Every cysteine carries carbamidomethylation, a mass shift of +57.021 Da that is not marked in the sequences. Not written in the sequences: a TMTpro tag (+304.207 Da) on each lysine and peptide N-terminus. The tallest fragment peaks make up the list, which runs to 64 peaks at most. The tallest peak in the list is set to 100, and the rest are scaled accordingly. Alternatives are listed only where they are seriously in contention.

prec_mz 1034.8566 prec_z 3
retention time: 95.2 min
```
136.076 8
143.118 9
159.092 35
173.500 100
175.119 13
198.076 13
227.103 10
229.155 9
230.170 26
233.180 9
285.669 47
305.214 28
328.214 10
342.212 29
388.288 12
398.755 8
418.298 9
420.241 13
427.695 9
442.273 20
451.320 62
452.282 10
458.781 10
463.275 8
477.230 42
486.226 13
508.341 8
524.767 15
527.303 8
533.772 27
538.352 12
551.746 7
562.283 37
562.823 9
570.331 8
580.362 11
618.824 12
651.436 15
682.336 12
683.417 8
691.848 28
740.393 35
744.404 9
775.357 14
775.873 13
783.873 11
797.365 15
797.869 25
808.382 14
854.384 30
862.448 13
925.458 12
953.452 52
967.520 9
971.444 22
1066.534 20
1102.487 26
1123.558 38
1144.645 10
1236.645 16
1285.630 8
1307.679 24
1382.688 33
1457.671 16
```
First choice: DFDDGVLGLAWVGAPSGSSGGICEK - firm, 99%
Precursor mass error: -4.7 ppm; Intensity explained: 39%; Bonds covered: 15 of 24; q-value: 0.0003; Precursor neutral mass: 3101.548 Da
Peak annotations:
```
136.076 8 "?"
143.118 9 "?"
159.092 35 "immonium W"
173.500 100 "?"
175.119 13 "?"
198.076 13 "?"
227.103 10 "?"
229.155 9 "?"
230.170 26 "?"
233.180 9 "?"
285.669 47 "?"
305.214 28 "intact tag"
328.214 10 "?"
342.212 29 "?"
388.288 12 "?"
398.755 8 "?"
418.298 9 "?"
420.241 13 "b1"
427.695 9 "?"
442.273 20 "?"
451.320 62 "y1"
452.282 10 "?"
458.781 10 "?"
463.275 8 "?"
477.230 42 "?"
486.226 13 "?"
508.341 8 "?"
524.767 15 "?"
527.303 8 "?"
533.772 27 "?"
538.352 12 "?"
551.746 7 "?"
562.283 37 "?"
562.823 9 "?"
570.331 8 "?"
580.362 11 "y2"
618.824 12 "?"
651.436 15 "?"
682.336 12 "b3"
683.417 8 "?"
691.848 28 "y11 2+"
740.393 35 "y3"
744.404 9 "?"
775.357 14 "?"
775.873 13 "?"
783.873 11 "?"
797.365 15 "b4"
797.869 25 "?"
808.382 14 "?"
854.384 30 "b5"
862.448 13 "?"
925.458 12 "y16-NH3 2+"
953.452 52 "b6"
967.520 9 "y6"
971.444 22 "?"
1066.534 20 "b7"
1102.487 26 "?"
1123.558 38 "b8"
1144.645 10 "?"
1236.645 16 "b9"
1285.630 8 "y10"
1307.679 24 "b10"
1382.688 33 "y11"
1457.671 16 "?"
```

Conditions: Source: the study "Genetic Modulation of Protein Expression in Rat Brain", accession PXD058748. Sample organism: Rattus norvegicus. Sample details: material: whole brain. The proteins underwent trypsin digestion. Acquired on Orbitrap Fusion with HCD.